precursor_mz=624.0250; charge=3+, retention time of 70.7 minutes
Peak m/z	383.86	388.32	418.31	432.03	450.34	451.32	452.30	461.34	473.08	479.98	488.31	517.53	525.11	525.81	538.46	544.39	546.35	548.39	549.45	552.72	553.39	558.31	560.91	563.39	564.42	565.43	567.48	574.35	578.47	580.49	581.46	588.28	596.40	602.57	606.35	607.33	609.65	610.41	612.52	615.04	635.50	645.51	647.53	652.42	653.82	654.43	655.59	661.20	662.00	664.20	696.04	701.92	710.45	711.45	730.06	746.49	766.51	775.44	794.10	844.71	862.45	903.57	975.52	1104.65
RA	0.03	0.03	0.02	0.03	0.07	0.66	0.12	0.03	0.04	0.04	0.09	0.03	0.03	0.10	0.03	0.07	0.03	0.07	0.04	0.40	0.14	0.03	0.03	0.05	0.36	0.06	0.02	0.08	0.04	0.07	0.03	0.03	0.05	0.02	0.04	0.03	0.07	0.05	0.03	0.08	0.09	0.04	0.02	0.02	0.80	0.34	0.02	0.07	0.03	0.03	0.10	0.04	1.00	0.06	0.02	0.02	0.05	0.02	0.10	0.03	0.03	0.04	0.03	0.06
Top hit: [+304.2071]-TDLNNLEMAIK[+304.2071]
Conf.: confident
Not ruled out: nothing close
Mass error: +0.3 ppm
Cleavages seen: 6 of 10
Source protein: Oxidation resistance protein 1 (OXR1, Q8N573)
Taxon: Homo sapiens
Fragment assignments: 451.32 is y1; 564.42 is y2; 635.50 is y3; 766.51 is y4; 862.45 is b5; 975.52 is b6; 488.31 is b6(2+); 1104.65 is b7; 552.72 is b7(2+); 653.82 is b9(2+); 710.45 is b10(2+); 452.30 is y1 13C; 565.43 is y2 13C

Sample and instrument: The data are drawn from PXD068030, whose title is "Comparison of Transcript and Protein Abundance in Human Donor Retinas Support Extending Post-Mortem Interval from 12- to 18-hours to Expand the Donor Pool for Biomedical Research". The sample was obtained from Homo sapiens. Experimental condition: material: retina (macular punch inferior to fovea); mixed in multiplex: post-mortem interval 12 h and 18 h, 7 donors; fraction: high pH fraction 27% acetonitrile. Enzyme: trypsin. The fragmentation method was CID, and the measurements were made on Orbitrap Eclipse. Fragment tolerance: 0.5 m/z.